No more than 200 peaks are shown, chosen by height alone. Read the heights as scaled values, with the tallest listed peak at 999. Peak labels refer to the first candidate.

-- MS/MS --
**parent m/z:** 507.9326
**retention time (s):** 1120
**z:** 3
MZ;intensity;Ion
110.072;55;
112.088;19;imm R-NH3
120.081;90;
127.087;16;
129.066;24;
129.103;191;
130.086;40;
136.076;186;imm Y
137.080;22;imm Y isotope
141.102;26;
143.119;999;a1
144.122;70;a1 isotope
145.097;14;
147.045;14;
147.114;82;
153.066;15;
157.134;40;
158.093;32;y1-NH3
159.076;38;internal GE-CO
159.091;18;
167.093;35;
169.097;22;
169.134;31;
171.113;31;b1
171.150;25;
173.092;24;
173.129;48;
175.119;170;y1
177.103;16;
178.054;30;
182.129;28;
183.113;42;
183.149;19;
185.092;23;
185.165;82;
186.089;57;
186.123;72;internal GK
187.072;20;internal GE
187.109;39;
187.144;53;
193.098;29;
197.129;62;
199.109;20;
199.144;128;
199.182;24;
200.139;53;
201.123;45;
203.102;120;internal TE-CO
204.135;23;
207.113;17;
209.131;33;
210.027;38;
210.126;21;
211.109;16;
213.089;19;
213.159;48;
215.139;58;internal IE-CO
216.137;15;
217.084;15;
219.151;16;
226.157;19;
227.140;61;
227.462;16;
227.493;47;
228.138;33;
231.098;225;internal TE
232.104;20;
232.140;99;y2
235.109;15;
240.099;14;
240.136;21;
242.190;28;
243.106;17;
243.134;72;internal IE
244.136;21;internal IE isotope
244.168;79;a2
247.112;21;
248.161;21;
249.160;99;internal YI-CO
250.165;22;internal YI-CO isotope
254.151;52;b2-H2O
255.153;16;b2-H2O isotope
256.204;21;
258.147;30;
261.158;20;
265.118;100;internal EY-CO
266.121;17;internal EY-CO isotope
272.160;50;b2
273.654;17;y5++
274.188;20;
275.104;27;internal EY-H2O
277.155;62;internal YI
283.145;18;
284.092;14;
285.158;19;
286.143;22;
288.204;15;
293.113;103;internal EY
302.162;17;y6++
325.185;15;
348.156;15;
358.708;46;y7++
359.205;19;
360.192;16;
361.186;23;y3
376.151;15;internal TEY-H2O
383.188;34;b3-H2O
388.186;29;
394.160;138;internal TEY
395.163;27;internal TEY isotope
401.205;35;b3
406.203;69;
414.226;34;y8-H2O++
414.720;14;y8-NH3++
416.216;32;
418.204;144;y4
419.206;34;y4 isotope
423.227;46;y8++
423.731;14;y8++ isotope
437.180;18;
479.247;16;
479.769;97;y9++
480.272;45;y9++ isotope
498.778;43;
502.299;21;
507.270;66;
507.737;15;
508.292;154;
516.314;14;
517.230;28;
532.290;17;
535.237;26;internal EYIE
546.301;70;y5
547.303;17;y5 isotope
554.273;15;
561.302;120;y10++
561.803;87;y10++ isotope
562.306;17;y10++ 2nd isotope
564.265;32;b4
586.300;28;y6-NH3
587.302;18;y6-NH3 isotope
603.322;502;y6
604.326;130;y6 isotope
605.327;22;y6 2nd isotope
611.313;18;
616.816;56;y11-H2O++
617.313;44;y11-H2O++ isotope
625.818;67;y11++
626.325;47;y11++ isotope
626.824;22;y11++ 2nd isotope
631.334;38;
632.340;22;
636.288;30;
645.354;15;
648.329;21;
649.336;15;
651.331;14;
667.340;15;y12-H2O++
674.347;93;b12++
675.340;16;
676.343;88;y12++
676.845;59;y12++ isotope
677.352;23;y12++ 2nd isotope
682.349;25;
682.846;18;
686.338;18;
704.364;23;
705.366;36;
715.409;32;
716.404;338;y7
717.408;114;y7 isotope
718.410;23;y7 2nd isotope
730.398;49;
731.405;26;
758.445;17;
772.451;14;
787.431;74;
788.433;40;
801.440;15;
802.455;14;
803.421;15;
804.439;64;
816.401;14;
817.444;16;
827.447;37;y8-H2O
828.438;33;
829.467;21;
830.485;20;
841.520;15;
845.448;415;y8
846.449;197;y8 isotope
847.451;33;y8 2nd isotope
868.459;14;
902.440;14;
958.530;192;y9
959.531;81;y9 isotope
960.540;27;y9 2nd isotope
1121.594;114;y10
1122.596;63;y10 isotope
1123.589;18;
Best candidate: [Carbamidomethyl]-ITEYIEIGKGEGR [0.85]
Mods: carbamidomethylation on the N-terminus
Theoretical neutral mass: 1520.7835 Da
Explained intensity: 65%
Cleavages seen: 12 of 12
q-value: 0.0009
Order not fixed by the main ion series: none

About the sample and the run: Digested with trypsin. Data were collected with HCD fragmentation on Q Exactive HF.